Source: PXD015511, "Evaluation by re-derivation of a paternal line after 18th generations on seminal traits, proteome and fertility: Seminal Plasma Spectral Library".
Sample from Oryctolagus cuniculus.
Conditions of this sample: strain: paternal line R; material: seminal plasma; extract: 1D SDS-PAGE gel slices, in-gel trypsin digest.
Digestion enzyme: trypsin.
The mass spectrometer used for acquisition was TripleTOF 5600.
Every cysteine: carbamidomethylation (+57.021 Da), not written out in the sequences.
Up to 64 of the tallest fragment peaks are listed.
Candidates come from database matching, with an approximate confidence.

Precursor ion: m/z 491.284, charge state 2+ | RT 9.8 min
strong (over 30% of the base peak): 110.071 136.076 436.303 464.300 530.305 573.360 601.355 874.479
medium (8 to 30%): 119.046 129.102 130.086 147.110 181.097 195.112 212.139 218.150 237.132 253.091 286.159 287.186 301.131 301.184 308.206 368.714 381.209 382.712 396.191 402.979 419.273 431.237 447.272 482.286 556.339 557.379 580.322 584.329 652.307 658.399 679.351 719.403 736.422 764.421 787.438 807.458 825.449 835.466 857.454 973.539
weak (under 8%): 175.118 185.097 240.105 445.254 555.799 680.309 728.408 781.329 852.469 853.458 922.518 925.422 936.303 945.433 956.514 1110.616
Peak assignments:
110.071,imm(H)
129.102,y(1)-H2O+
130.086,y(1)-NH3+
136.076,imm(Y)
147.110,y(1)+
195.112,internal PP
218.150,y(2)+
237.132,b(2)-NH3+
301.131,internal HY
301.184,b(5)++
381.209,y(3)+
382.712,b(6)++
436.303,a(4)+
445.254,internal PPLH
447.272,b(4)-NH3+
464.300,b(4)+
482.286,parent-H2O++
573.360,a(5)+
584.329,b(5)-NH3+
601.355,b(5)+
679.351,internal PPLHYA
728.408,y(6)+
736.422,a(6)+
764.421,b(6)+
807.458,a(7)+
825.449,y(7)+
835.466,b(7)+
Sequence: RPPLHYAK (almost certain)
Formula: C46H72N14O10
Theoretical neutral mass: 980.5556 Da
Explained intensity: 64%
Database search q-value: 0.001
Taxon: Oryctolagus cuniculus
Neutral mass: 980.553 Da
Order taken from the database: P3-L4